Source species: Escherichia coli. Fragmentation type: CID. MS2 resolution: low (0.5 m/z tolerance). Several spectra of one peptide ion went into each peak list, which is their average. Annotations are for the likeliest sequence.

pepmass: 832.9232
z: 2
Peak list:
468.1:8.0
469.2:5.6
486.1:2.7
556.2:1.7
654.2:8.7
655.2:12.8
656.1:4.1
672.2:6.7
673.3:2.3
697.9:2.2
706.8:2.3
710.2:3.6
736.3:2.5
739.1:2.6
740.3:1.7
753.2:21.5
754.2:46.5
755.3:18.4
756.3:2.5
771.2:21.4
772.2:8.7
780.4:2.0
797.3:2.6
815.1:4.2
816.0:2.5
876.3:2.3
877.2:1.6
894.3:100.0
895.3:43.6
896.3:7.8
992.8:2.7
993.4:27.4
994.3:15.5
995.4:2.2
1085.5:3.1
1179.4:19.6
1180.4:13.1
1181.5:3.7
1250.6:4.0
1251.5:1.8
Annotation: 710.2: y7; 894.3: y9 +PS; 993.4: y10 +V; 1179.4: y11 +W; 1250.6: y12 +A; 486.1: b6; 672.2: b7 +W; 771.2: b8 +V; 876.3: y9-H2O; 468.1: b6-H2O; 654.2: b7-H2O; 655.2: b7-NH3; 753.2: b8-H2O; 754.2: b8-NH3; 656.1: b7-NH3 iso1; 673.3: b7 iso1; 755.3: b8-NH3 iso1; 772.2: b8 iso1; 877.2: y9-H2O iso1; 895.3: y9 iso1; 994.3: y10 iso1; 1180.4: y11 iso1; 1251.5: y12 iso1
Best candidate: AGANTAWVPSPTAATLH 90%
Molecular formula: C74H113N21O23
Theoretical neutral mass: 1663.8318 Da
Explained intensity: 88%